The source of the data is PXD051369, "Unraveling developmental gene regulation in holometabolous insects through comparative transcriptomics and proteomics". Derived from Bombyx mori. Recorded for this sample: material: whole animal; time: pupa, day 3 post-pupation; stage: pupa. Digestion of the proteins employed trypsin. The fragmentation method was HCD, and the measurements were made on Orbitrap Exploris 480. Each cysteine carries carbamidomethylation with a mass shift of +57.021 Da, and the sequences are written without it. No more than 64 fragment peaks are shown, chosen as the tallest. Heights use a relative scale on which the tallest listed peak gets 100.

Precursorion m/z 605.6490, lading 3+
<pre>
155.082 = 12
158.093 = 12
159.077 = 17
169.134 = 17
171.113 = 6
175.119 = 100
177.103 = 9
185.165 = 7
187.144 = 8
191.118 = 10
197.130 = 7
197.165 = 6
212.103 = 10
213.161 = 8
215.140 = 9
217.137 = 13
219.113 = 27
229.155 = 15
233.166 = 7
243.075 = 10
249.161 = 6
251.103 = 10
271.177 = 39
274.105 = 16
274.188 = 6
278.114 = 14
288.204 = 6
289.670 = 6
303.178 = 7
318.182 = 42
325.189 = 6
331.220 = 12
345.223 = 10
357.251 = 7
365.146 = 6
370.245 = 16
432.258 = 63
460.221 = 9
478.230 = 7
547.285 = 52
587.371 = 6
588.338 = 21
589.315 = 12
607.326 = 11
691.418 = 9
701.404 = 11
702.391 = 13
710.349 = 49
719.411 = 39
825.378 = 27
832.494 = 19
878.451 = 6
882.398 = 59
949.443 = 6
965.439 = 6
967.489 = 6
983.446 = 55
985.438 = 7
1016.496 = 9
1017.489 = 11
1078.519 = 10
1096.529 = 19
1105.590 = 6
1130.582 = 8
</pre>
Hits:
- KLYNSILTGDYDSAVR: almost certain, 99%
Modifications: none | Formula: C80H127N21O27 | Precursor mass error: +2.3 ppm | Bond coverage: 10 of 15 | Peptide ends: one end was not made by the enzyme
Peak annotations:
m/z 158.093: y1-NH3
m/z 159.077: internal TG
m/z 171.113: internal AV
m/z 175.119: y1
m/z 187.144: internal LT-CO
m/z 197.130: internal LT-H2O
m/z 215.140: internal LT
m/z 274.105: internal TGD
m/z 274.188: y2
m/z 278.114: internal YN
m/z 345.223: y3
m/z 365.146: internal YNS
m/z 432.258: y4
m/z 478.230: internal LYNS
m/z 547.285: y5
m/z 691.418: a6
m/z 701.404: b6-H2O
m/z 710.349: y6
m/z 719.411: b6
m/z 825.378: y7
m/z 832.494: b7
m/z 882.398: y8
m/z 965.439: y9-H2O
m/z 983.446: y9
m/z 1078.519: y10-H2O
m/z 1096.529: y10
m/z 1105.590: b10